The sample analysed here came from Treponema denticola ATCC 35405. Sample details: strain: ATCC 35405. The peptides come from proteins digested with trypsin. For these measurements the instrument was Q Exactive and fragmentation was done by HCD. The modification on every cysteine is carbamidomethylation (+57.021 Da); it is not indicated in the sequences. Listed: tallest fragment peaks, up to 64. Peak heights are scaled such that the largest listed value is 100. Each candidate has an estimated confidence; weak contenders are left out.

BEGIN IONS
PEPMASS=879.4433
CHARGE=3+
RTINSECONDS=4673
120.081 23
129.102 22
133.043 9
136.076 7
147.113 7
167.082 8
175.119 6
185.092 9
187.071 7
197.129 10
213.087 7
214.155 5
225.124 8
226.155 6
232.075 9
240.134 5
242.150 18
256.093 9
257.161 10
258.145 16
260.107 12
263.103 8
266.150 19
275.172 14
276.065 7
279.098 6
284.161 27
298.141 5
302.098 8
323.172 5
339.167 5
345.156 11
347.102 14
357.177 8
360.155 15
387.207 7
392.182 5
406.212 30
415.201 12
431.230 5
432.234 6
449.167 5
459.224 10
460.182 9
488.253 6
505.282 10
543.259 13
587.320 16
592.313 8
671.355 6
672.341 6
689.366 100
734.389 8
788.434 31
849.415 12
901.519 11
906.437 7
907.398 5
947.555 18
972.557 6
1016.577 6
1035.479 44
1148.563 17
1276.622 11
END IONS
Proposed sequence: KPDFVFDGEIQLDCAIVPSVMQK
Conf.: high
Runners-up: none in contention
Elemental formula: C118H186N28O36S2; Calculated mass: 2635.3026 Da; Precursor mass error: +2.1 ppm; Share of listed intensity explained: 84%; Cleavages seen: 18 of 22; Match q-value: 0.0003; Species: Treponema denticola; Precursor neutral mass: 2635.308 Da
Assigned peaks: imm F at 120.081; y1-H2O at 129.102; imm C(cam) at 133.043; y1 at 147.113; int PS-H2O at 167.082; int PS at 185.092; int GE at 187.071; int VP at 197.129; int PD at 213.087; int IQ-CO at 214.155; b2 at 226.155; int CA at 232.075; int IQ at 242.150; y2-H2O at 257.161; y2-NH3 at 258.145; int MQ at 260.107; int DF at 263.103; int VPS-H2O at 266.150; y2 at 275.172; int DC at 276.065; int VPS at 284.161; int DGE at 302.098; b3-H2O at 323.172; int DCA at 347.102; int QLD at 357.177; int PDF at 360.155; y3 at 406.212; int PSVM at 415.201; int FDGE at 449.167; int PDFV at 459.224; b4 at 488.253; y4 at 505.282; int PSVMQ at 543.259; b5 at 587.320; y5 at 592.313; y6-H2O at 671.355; y6-NH3 at 672.341; y6 at 689.366; b6 at 734.389; y7 at 788.434; b7 at 849.415; y8 at 901.519; b8 at 906.437; y9 at 972.557; b9 at 1035.479; b10 at 1148.563; b11 at 1276.622